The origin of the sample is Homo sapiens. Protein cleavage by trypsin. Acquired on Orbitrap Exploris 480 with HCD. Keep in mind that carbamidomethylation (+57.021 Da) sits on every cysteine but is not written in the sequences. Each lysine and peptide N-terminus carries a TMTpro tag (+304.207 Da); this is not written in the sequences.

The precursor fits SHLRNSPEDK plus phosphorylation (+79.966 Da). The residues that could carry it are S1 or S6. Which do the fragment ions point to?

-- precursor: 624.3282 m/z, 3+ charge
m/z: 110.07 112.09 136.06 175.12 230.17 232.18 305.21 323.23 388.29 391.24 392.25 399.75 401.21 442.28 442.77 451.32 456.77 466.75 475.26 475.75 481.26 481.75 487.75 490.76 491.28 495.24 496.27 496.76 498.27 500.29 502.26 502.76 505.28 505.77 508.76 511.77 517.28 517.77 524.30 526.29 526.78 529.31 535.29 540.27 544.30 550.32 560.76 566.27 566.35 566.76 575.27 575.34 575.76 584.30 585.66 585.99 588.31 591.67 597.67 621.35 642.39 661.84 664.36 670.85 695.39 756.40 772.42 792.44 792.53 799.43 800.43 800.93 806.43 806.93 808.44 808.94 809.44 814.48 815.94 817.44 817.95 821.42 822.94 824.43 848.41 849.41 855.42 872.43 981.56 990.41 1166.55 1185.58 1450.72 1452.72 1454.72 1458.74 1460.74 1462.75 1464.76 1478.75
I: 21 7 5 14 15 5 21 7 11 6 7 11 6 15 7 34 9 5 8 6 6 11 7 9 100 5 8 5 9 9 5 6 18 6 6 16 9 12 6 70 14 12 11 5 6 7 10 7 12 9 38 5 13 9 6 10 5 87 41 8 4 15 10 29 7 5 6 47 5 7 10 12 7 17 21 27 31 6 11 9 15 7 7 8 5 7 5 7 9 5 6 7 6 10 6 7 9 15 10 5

The site is S6: SHLRNS(ph)PEDK. What is seen for b4^2 at 399.75, b5^2 at 456.77 and b2 at 529.31 fits S6 and does not fit S1.

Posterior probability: 99%
Fragment assignments: 451.32 y1; 566.35 y2; 695.39 y3; 792.44 y4; 392.25 b1; 529.31 b2; 642.39 b3; 399.75 b4^2; 456.77 b5^2; 540.27 b6^2; 391.24 b4-NH3^2; 981.56 b6-H3PO4; 491.28 b6-H3PO4^2; 661.84 b9-H3PO4^2; 591.67 parent-H3PO4^3; 110.07 immonium H; 112.09 immonium R-NH3; 305.21 tag ion